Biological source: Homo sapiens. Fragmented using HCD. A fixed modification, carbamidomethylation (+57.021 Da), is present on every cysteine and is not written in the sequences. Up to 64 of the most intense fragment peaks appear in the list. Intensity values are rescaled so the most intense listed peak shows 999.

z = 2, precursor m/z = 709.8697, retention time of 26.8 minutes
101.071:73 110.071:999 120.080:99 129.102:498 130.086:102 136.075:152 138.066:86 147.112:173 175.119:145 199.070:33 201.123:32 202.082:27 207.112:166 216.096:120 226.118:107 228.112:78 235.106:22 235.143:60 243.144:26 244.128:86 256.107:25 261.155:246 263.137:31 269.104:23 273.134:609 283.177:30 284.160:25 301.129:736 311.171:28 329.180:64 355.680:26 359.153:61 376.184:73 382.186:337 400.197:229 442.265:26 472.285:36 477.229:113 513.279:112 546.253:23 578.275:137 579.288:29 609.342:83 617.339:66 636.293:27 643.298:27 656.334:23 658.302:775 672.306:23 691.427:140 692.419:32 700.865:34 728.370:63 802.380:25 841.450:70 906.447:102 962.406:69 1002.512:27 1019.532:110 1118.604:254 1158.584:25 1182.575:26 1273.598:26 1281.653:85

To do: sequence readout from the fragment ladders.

From precursor m/z 709.8697 and charge 2+, the neutral mass comes to 1417.725 Da.

y series | from C-terminus | start H2O + H+ (19.018):
y1 147.112: +128.094 = K
y2 261.155: +114.043 = N
y3 376.184: +115.029 = D
y4 477.229: +101.045 = T
y5 578.275: +101.046 = T
y(n) 906.447: +328.172 = residues not identified by this step
y(n) 1019.532: +113.085 = L/I
y(n) 1118.604: +99.072 = V
y(n) 1281.653: +163.049 = Y
Delta mass, final y ion to intact peptide (MH+): 137.08 = H

With a proton (1.007) as the starting point, the b ladder from the N-terminus reads:
b2 301.129: +300.122 = a gap consistent with H + Y, or N + W
b3 400.197: +99.068 = V
b4 513.279: +113.082 = L/I
b6 728.370: +215.091 = a gap consistent with N + T, or Q + S
b7 841.450: +113.080 = L/I
b(n) 1158.584: +317.134 = a gap consistent with M + W
MH+ less water exceeds the last b ion by 242.14, corresponding to a gap consistent with E + L/I, or K + N

That gives HYVL<gap 215.091>LTTDNK; these steps do not settle the rest. Read L as L or I.

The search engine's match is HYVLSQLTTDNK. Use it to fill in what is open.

SQ weighs 215.091, for the gap of 215.091.
Its calculated mass is 1417.720 Da, and the precursor gives 1417.725.

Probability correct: 0.99
Peaks accounted for:
* 101.07 = imm. Q
* 110.07 = imm. H
* 129.10 = y(1)-H2O+
* 130.09 = y(1)-NH3+
* 136.08 = imm. Y
* 147.11 = y(1)+
* 201.12 = internal LS
* 216.10 = internal SQ
* 235.14 = internal YV-CO
* 243.14 = y(2)-H2O+
* 244.13 = y(2)-NH3+
* 261.16 = y(2)+
* 263.14 = internal YV
* 273.13 = a(2)+
* 301.13 = b(2)+
* 311.17 = internal LSQ-H2O
* 329.18 = internal LSQ
* 355.68 = b(6)-H2O++
* 359.15 = y(3)-NH3+
* 376.18 = y(3)+
* 382.19 = b(3)-H2O+
* 400.20 = b(3)+
* 442.27 = internal LSQL
* 477.23 = y(4)+
* 513.28 = b(4)+
* 578.28 = y(5)+
* 700.87 = precursor-H2O++
* 728.37 = b(6)+
* 802.38 = y(7)-NH3+
* 841.45 = b(7)+
* 906.45 = y(8)+
* 1002.51 = y(9)-NH3+
* 1019.53 = y(9)+
* 1118.60 = y(10)+
* 1158.58 = b(10)+
* 1281.65 = y(11)+